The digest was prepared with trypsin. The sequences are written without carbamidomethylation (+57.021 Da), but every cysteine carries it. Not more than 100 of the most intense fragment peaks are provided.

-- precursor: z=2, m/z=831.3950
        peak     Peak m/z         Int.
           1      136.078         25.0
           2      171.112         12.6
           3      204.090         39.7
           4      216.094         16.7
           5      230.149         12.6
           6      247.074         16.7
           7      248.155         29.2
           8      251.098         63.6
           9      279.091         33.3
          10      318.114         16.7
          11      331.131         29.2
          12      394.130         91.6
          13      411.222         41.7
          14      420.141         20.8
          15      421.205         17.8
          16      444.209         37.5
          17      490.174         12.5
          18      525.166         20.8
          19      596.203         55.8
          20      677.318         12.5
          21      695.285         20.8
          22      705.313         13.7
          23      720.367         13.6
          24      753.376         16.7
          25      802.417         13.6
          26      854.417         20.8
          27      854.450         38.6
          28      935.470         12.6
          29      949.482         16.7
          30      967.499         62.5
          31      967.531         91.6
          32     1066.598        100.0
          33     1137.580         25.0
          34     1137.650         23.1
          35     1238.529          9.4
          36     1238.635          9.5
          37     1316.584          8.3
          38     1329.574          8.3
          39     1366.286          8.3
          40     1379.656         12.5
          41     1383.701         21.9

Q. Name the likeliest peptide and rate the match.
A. DYDMAVITNDIYTK 99%

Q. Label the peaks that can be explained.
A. 136.078 imm(Y), 171.112 internal AV, 230.149 y2-H2O, 247.074 internal DM, 251.098 a2, 318.114 internal DMA, 394.130 b3, 411.222 y3, 444.209 internal ITND, 525.166 b4, 596.203 b5, 753.376 y6, 854.417 y7, 949.482 y8-H2O, 967.499 y8, 1066.598 y9, 1383.701 y12